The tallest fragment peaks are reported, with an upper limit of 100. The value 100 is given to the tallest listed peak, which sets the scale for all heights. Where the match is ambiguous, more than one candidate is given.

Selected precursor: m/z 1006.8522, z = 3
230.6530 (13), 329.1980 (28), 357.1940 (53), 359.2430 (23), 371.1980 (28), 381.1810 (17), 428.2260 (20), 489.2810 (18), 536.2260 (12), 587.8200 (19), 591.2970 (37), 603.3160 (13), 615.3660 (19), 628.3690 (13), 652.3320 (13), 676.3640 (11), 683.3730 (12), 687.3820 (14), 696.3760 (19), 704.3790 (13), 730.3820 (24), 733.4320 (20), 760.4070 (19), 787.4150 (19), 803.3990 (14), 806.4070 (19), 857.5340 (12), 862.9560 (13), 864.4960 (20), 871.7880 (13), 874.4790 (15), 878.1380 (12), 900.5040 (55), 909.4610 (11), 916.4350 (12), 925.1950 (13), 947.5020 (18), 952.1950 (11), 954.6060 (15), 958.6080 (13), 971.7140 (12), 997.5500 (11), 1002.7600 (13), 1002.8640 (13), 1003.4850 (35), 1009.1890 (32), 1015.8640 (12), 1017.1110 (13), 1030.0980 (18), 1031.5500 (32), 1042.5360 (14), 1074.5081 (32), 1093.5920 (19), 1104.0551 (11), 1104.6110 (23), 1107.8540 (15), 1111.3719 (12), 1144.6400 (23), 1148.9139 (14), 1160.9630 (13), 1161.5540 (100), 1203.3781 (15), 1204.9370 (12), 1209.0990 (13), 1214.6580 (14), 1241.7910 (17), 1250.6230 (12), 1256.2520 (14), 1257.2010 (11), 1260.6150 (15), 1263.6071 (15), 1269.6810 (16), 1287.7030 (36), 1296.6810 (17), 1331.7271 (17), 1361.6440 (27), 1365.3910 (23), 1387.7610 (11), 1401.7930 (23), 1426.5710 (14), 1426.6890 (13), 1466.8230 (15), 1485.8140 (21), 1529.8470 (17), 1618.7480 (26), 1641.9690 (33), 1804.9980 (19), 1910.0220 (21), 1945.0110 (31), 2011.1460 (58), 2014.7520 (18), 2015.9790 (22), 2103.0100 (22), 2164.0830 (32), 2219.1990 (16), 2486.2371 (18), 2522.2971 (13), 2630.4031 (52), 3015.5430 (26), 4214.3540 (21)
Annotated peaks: a_2 (329.1980), b_2 (357.1940), y_3 (359.2430), b_3 (428.2260), b_4 (591.2970), y_5 (615.3660), b_5 (704.3790), y_6 (730.3820), b_6-H2O (787.4150), b_7-H2O (900.5040), y_8 (916.4350), y_9 (1003.4850), y_19-NH3²⁺ (1042.5360), y_10 (1074.5081), y_11 (1161.5540), y_22²⁺ (1214.6580), y_12 (1260.6150), b_10-H2O (1269.6810), b_10 (1287.7030), y_13 (1361.6440), b_12 (1529.8470), y_15 (1618.7480), b_16 (1945.0110)
Potential peptides:
1) [+57.0215]-LWAYLTIQQLLEQTVSASDADQQALR (leaning)
Observed mass: 3017.535 Da

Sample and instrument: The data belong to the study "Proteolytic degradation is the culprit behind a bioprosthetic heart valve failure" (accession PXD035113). The sample was obtained from Homo sapiens. Proteins were subjected to digestion with trypsin. The instrument used was maXis.